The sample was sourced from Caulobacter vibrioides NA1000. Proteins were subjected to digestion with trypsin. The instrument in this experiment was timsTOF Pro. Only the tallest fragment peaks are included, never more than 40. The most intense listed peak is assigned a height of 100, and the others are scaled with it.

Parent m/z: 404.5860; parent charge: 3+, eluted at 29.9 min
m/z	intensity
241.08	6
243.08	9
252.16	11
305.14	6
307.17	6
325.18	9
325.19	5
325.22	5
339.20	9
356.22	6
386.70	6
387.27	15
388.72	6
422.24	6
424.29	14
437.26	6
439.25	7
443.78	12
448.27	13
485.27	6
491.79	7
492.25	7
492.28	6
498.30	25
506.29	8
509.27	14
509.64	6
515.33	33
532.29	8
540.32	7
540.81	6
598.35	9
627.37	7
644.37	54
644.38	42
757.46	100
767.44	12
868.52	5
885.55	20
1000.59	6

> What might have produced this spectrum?
VLNKIEQIVR
P(correct): 99%

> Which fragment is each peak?
387.27 → y3
485.27 → internal-NKIE
491.79 → y8-NH3^2
498.30 → y4-NH3
515.33 → y4
644.37 → y5
757.46 → y6
868.52 → y7-NH3
885.55 → y7

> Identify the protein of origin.
Proline--tRNA ligase (proS, B8GWT1), residues 49 to 58.

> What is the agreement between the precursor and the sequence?
m/z calculated: 404.5872. Resulting error: -3.0 ppm.

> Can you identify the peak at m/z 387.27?
That peak, m/z 387.27, is y3: the last 3 residues (IVR), charge 1+.